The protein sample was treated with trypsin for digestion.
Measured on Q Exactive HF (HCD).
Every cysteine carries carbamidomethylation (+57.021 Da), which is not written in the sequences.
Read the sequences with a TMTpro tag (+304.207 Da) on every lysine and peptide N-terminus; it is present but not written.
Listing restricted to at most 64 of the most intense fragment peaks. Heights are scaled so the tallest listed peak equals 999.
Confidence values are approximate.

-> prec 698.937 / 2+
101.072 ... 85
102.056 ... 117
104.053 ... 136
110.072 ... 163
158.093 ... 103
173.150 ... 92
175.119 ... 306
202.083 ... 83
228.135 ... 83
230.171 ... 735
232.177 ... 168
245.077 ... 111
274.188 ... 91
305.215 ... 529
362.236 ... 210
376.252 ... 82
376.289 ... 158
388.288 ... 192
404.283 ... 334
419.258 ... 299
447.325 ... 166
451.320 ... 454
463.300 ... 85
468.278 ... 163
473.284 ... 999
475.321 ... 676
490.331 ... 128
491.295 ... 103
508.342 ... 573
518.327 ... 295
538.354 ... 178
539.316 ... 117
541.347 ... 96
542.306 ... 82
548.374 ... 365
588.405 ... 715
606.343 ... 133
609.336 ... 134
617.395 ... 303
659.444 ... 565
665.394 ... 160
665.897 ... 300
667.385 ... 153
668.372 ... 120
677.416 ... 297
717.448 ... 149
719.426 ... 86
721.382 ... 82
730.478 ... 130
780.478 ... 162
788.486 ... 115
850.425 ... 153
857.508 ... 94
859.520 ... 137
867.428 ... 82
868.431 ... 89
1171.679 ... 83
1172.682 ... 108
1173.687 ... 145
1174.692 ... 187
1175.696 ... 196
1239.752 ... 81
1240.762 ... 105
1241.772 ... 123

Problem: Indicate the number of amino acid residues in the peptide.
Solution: Peptide length = 7 residues.

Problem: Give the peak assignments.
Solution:
451.320 → y1
538.354 → y2
780.478 → y4
419.258 → b1
518.327 → b2
617.395 → b3
730.478 → b4
859.520 → b5
490.331 → a2
102.056 → imm. E
305.215 → intact tag

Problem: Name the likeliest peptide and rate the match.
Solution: NVVLESK (almost certain, 99%)

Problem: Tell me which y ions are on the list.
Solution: y1, y2 and y4.

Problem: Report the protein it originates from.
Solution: Chaperonin 60 subunit beta 1, chloroplastic (CPN60B1, P21240), residues 92 to 98 (shared; other genes: 7).

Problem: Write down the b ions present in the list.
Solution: b1, b2, b3, b4 and b5.